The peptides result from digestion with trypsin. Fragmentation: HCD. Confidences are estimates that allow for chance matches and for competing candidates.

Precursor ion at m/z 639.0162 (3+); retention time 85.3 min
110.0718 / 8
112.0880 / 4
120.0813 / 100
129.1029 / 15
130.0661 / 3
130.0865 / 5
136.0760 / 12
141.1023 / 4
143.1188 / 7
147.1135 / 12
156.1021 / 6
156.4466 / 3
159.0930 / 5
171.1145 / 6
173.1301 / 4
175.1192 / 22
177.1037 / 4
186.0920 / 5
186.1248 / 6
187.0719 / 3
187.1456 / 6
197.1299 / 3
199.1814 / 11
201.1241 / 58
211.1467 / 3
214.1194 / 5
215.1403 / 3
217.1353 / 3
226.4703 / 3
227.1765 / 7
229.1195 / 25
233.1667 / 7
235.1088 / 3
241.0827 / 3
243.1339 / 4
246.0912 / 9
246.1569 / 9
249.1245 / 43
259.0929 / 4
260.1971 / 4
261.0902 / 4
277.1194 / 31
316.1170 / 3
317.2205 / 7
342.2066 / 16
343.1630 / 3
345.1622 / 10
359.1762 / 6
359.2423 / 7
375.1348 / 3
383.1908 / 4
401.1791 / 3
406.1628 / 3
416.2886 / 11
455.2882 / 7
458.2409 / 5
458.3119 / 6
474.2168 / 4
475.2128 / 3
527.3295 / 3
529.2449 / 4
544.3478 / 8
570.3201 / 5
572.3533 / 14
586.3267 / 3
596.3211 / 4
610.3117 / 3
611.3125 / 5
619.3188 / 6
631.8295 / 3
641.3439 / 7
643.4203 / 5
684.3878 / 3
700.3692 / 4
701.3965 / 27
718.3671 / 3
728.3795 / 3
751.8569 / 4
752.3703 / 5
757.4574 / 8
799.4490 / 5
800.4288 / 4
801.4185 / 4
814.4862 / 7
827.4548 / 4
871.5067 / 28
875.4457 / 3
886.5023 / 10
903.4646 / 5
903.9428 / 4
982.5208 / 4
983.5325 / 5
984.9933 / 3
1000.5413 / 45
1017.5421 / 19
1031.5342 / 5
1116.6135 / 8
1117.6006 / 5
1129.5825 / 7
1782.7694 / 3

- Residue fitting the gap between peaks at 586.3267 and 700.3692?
  The residue matching the gap of 114.0425 is asparagine (N), residue mass 114.0429.

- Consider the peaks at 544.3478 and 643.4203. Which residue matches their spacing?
  The residue mass of valine (V) is 99.0684, which matches the gap of 99.0725.

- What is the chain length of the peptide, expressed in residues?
  17 residues long.

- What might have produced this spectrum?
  {"DILIMNVVMENVQVGIK": 0.99}

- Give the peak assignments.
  [(129.1029, "y1-H2O"), (130.0865, "y1-NH3"), (147.1135, "y1"), (201.1241, "a2"), (229.1195, "b2"), (260.1971, "y2"), (317.2205, "y3"), (342.2066, "b3"), (343.1630, "ENV internal"), (345.1622, "MNV internal"), (359.1762, "IMN internal"), (375.1348, "MEN internal"), (416.2886, "y4"), (455.2882, "b4"), (544.3478, "y5"), (586.3267, "b5"), (643.4203, "y6"), (700.3692, "b6"), (757.4574, "y7"), (799.4490, "b7"), (886.5023, "y8"), (1017.5421, "y9"), (1116.6135, "y10")]